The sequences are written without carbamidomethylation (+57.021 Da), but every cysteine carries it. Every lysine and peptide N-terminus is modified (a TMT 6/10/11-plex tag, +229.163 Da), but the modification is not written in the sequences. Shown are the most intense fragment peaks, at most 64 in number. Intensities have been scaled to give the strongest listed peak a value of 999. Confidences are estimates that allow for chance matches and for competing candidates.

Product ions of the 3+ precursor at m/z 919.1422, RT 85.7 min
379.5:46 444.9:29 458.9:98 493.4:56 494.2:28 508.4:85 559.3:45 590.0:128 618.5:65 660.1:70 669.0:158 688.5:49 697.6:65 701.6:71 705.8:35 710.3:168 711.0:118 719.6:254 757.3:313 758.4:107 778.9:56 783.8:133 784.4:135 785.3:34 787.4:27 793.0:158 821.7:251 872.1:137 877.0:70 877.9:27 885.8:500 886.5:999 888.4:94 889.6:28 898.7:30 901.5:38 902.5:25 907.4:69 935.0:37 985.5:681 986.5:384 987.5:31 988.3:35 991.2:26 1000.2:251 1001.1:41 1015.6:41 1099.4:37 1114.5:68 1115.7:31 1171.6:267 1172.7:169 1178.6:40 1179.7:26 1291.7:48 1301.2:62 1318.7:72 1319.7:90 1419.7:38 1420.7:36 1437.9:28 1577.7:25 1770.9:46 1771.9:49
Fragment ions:
444.9: y8²⁺
458.9: b4²⁺
493.4: y9²⁺
508.4: b5²⁺
559.3: y5
590.0: b6²⁺
618.5: b7²⁺
669.0: b8²⁺
688.5: a2
710.3: y13²⁺
719.6: b9²⁺
757.3: y7
758.4: y7 iso1
784.4: b10-NH3²⁺ or b10-H2O²⁺
787.4: b3
793.0: b10²⁺
821.7: b11²⁺
877.0: b12-H2O²⁺
885.8: b12²⁺
888.4: y8
985.5: y9
986.5: y9 iso1
991.2: b14-H2O²⁺
1000.2: b14²⁺
1015.6: b5
1114.5: y10
1115.7: y10 iso1
1171.6: y11
1172.7: y11 iso1
1178.6: b6
1179.7: b6 iso1
1319.7: b8-NH3
1437.9: b9
1577.7: y15
1770.9: b12
1771.9: b12 iso1
Possible peptides:
* KEAEVYGTTFGEPMPTGQQAR (prob. 99%)
Intensity explained: 67% | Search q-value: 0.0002 | Protein: Proteasome subunit alpha type (PAPYR_948, A0ABQ8UUW4) | Location: 92-112 | Precursor neutral mass: 2754.405 Da | Order not shown by the fragments: K1-A3, P15-T16, G17-R21

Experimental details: Taxon: Paratrimastix pyriformis. Conditions of this sample: material: cells; tmt channels: differential centrifugation subcellular fractions (LOPIT). Enzyme used for proteolysis: trypsin. Peptides were fragmented with CID and the spectra were recorded on Orbitrap Fusion. MS2 resolution: low (0.5 m/z tolerance).